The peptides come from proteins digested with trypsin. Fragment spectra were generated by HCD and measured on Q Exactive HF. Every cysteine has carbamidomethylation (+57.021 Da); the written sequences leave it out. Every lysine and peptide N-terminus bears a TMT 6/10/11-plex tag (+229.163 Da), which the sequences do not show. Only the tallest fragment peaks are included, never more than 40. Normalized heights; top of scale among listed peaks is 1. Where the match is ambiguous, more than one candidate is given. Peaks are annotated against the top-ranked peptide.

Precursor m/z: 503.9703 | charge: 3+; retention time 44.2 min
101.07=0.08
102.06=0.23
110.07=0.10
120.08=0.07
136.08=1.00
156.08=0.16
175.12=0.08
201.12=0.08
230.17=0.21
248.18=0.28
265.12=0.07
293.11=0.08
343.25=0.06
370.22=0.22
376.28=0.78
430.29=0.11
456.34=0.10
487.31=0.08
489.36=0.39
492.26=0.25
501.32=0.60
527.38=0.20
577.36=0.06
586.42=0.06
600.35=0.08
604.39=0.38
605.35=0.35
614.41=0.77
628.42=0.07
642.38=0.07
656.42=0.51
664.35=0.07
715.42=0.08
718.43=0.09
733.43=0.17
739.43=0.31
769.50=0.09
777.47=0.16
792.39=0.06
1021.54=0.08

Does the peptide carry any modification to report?
No, nothing to report.

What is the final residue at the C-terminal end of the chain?
K, that is, lysine.

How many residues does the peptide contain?
9 amino acid residues.

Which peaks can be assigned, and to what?
376.28 y1 | 489.36 y2 | 604.39 y3 | 733.43 y4 | 430.29 b2 | 501.32 b3 | 614.41 b4 | 777.47 b5 | 1021.54 b7 | 715.42 y4-H2O | 586.42 a4 | 265.12 internal YE-CO | 293.11 internal YE | 102.06 imm E | 136.08 imm Y | 230.17 intact tag

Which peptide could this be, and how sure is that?
TVALYEDLK
How sure: 99%

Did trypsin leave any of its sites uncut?
None were missed.